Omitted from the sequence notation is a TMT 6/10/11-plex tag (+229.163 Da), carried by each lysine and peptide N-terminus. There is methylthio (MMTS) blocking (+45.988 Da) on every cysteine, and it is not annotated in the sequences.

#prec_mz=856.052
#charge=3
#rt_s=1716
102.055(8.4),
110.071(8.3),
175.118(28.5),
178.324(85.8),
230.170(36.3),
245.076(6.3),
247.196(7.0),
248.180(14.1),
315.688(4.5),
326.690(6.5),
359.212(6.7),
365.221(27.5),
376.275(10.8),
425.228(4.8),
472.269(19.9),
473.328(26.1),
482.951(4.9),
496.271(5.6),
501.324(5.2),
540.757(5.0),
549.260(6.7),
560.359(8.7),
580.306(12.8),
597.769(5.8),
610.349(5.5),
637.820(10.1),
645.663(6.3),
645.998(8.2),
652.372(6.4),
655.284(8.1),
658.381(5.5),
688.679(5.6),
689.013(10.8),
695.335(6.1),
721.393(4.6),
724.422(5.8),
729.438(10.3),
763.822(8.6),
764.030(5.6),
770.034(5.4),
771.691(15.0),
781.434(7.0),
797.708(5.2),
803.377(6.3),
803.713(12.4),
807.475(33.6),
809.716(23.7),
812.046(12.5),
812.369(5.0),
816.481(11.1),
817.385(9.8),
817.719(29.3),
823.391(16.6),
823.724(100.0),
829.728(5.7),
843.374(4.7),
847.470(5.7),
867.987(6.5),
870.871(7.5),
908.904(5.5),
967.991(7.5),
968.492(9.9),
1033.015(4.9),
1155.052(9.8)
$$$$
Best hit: EHRCSSSDDDTDVDVEGLRR
Probability correct: 99%
Elemental formula: C97[13C]4H165N32[15N]O41S2
Bond coverage: 11 of 19
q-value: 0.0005
Taxon: Mus musculus
Order not shown by the fragments: C4-D8, T11-D12, V13-D14, G17-R19
Ions assigned: 102.06: Imm-E, 110.07: Imm-H, 175.12: y1, 230.17: whole tag, 315.69: y5^2+, 326.69: b3^2+, 359.21: b1, 365.22: y6^2+, 472.27: y8^2+, 496.27: b2, 501.32: y4, 580.31: y10^2+, 637.82: y11^2+, 652.37: b3, 695.34: y12^2+, 729.44: y6

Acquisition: Material from Mus musculus was analysed. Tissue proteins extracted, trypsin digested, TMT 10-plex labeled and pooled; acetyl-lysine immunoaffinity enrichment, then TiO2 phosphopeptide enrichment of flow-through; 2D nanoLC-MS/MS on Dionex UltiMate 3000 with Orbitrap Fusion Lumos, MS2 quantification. Recorded for this sample: strain: C57BL/6J; material: quadriceps muscle; extract: TiO2 phosphopeptide enrichment (acetyl-lysine flow-through); sex: male; mixed groups: young, aged, aged + Corylin, pooled reference. Digestion of the proteins employed trypsin. For these measurements the instrument was Orbitrap Fusion Lumos.